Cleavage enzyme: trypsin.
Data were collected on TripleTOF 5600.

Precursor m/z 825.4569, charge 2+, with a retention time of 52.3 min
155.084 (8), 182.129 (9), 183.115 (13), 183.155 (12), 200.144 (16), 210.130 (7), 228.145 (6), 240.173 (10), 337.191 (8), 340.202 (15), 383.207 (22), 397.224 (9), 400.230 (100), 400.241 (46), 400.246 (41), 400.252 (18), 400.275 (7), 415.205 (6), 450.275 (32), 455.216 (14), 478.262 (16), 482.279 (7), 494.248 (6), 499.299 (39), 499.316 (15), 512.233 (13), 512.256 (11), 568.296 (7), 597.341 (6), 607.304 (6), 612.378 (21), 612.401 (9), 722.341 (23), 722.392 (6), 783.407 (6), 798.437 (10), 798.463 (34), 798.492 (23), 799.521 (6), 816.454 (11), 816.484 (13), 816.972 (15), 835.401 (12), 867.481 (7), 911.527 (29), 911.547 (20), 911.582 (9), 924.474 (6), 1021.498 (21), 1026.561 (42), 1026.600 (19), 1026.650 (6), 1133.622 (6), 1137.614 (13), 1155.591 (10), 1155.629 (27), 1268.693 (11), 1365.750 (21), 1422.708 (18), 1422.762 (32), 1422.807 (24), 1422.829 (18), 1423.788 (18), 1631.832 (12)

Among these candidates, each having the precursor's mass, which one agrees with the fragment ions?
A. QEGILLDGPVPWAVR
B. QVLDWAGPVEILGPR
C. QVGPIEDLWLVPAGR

(C)
Compare the matched b and y ions: 0 for A, 1 for B and 10 for C.

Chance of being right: 99%
Identified fragments: 400.230 is y4; 499.299 is y5 +V; 612.378 is y6 +L; 798.463 is y7 +W; 911.547 is y8 +L; 1026.561 is y9 +D; 1155.629 is y10 +E; 1268.693 is y11 +I; 1365.750 is y12 +P; 1422.762 is y13 +G; 383.207 is y4-NH3; 482.279 is y5-NH3; 1137.614 is y10-H2O; 478.262 is b5-NH3; 607.304 is b6-NH3; 722.341 is b7-NH3; 835.401 is b8-NH3; 1021.498 is b9-NH3; 200.144 is a2; 816.454 is prec-H2O++; 155.084 is int. GP; 455.216 is int. PIED; 568.296 is int. PIEDL; 1423.788 is y13 13C